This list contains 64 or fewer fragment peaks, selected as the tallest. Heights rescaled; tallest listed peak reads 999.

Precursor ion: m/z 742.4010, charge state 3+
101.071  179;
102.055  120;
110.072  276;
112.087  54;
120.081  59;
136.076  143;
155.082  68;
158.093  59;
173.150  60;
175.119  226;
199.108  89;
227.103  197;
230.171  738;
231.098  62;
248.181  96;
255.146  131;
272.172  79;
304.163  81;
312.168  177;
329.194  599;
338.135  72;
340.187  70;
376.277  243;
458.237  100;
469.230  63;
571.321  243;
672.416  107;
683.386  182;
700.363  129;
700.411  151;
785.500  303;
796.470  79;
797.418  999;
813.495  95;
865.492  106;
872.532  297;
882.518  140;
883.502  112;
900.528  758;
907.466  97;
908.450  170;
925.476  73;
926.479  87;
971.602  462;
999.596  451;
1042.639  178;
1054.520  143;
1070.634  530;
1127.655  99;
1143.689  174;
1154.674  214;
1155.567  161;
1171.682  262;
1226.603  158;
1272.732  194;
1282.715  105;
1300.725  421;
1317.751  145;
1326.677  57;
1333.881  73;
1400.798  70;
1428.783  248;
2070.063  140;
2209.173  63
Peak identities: 175.119 is y1 +R; 272.172 is y2 +P; 329.194 is y3 +G; 458.237 is y4 +E; 571.321 is y5 +L; 700.363 is y6 +E; 797.418 is y7 +P; 925.476 is y8 +Q; 1054.520 is y9 +E; 1155.567 is y10 +T; 1226.603 is y11 +A; 700.411 is b3 +[+229.1629]-RWQ; 813.495 is b4 +L; 900.528 is b5 +S; 999.596 is b6 +V; 1070.634 is b7 +A; 1171.682 is b8 +T; 1300.725 is b9 +E; 1428.783 is b10 +Q; 158.093 is y1-NH3; 255.146 is y2-NH3; 312.168 is y3-NH3; 907.466 is y8-H2O; 908.450 is y8-NH3; 683.386 is b3-NH3; 796.470 is b4-NH3; 882.518 is b5-H2O; 883.502 is b5-NH3; 1282.715 is b9-H2O; 672.416 is a3; 785.500 is a4; 872.532 is a5; 971.602 is a6; 1042.639 is a7; 1143.689 is a8; 1272.732 is a9; 155.082 is int GP; 199.108 is int PE-CO; 227.103 is int PE; 231.098 is int TE; 340.187 is int PEL; 469.230 is int PELE; 101.071 is imm(Q); 102.055 is imm(E); 112.087 is imm(R-NH3); 230.171 is tag ion
Sequences that fit:
* [+229.1629]-RWQLSVATEQPELEGPR, high
Theoretical neutral mass: 2224.1803 Da; Explained intensity: 83%; Bonds covered: 14 of 16; Protein: Nucleolar RNA helicase 2 (DDX21, Q9NR30); Taxon: Homo sapiens; Precursor neutral mass: 2224.181 Da; Stretches of unproven order: R1-Q3

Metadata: Sample from Homo sapiens. Protein cleavage by trypsin. Measurements were performed with Q Exactive HF-X as the instrument. Fragment m/z values are singly charged equivalents where a charge could be assigned, and as recorded otherwise.